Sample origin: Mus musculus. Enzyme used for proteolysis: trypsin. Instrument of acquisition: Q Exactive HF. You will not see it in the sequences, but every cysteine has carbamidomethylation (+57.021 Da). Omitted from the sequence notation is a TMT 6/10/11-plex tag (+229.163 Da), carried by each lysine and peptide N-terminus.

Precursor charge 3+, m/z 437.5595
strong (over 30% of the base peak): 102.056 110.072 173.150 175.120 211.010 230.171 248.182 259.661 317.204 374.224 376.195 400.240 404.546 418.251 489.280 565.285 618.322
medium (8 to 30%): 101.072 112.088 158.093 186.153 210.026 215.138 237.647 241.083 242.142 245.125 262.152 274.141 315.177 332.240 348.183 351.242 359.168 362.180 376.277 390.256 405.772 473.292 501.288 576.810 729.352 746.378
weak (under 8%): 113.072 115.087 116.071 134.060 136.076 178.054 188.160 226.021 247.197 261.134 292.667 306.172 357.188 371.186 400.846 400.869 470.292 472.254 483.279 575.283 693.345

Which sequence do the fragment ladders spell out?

The neutral mass calculated from the precursor m/z 437.5595 and charge 3+ is 1309.657 Da.

Take water plus a proton (19.018) as the start and read the y series from the C-terminus:
y1 175.120: +156.102 = R
y2 262.152: +87.032 = S
y3 376.195: +114.043 = N
y4 489.280: +113.085 = L/I
y5 618.322: +129.042 = E
y6 746.378: +128.056 = Q
MH+ exceeds the last y ion by 564.29, corresponding to an unassigned stretch

Here is the b series, read from the N-terminus and starting from a proton (1.007):
b1 317.204: +316.197 = S with the terminal +229.16
b2 418.251: +101.047 = T
b3 565.285: +147.034 = M(+15.99)
b4 693.345: +128.060 = Q

The sequence assigned to this spectrum is STM[Oxidation]QELNSR, and its computed mass is 1309.650 Da. Caveat: nothing in these steps tells L from I.

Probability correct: 99%
Annotation:
175.120 → y1
262.152 → y2
376.195 → y3
489.280 → y4
618.322 → y5
746.378 → y6
317.204 → b1
418.251 → b2
565.285 → b3
693.345 → b4
158.093 → y1-NH3
245.125 → y2-NH3
359.168 → y3-NH3
472.254 → y4-NH3
729.352 → y6-NH3
400.240 → b2-H2O
501.288 → b3-CH4SO
390.256 → a2
101.072 → imm(Q)
102.056 → imm(E)
112.088 → imm(R-NH3)
230.171 → tag ion